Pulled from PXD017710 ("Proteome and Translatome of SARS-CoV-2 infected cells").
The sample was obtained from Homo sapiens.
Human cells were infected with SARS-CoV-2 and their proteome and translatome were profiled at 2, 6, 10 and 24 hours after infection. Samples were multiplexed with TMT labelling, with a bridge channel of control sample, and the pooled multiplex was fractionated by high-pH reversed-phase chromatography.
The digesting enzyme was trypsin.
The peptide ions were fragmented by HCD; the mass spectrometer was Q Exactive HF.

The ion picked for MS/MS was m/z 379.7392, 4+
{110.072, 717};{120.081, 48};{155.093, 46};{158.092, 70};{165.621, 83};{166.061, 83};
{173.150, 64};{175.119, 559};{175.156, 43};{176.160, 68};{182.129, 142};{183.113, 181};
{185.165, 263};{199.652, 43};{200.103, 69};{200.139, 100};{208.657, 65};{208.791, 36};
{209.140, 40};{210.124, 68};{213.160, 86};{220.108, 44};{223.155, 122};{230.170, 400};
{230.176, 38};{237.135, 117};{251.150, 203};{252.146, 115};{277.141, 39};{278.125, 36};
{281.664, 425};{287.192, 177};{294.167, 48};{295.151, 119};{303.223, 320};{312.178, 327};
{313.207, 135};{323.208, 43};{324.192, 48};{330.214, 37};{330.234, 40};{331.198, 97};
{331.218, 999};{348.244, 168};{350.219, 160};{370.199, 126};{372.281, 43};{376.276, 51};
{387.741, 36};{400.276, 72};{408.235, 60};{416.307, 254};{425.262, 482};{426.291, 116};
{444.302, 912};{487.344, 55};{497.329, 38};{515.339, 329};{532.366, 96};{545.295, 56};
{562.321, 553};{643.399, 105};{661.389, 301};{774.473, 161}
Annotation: y1 at 175.119, y2 at 312.178, y3 at 425.262, y4 at 562.321, y4²⁺ at 281.664, y5 at 661.389, y5²⁺ at 331.198, y6 at 774.473, y6²⁺ at 387.741, b1 at 331.218, b2 at 444.302, b3 at 515.339, b4 at 643.399, y1-NH3 at 158.092, y2-H2O at 294.167, y2-NH3 at 295.151, y3-NH3 at 408.235, y4-NH3 at 545.295, b2-H2O at 426.291, b3-H2O at 497.329, a1 at 303.223, a2 at 416.307, a3 at 487.344, internal VL-CO at 185.165, internal AQ at 200.103, internal VH-CO at 209.140, internal VL at 213.160, internal HL-CO at 223.155, internal VH at 237.135, internal HL at 251.150, internal LVH at 350.219, immonium H at 110.072, cleaved tag at 230.170
Suggested sequence: (+229.16)-TIAQVLVHLHR
Reliability: high, 99%
Alternative assignments: none
Modifications: a TMT 6/10/11-plex tag on the N-terminus | Formula: C66[13C]4H119N20[15N]O16 | Calculated mass: 1514.9248 Da | Bonds covered: 10 of 10 | Protein: Gamma-soluble NSF attachment protein (NAPG, Q99747) | Protein positions: 197-207 | Order not shown by the fragments: none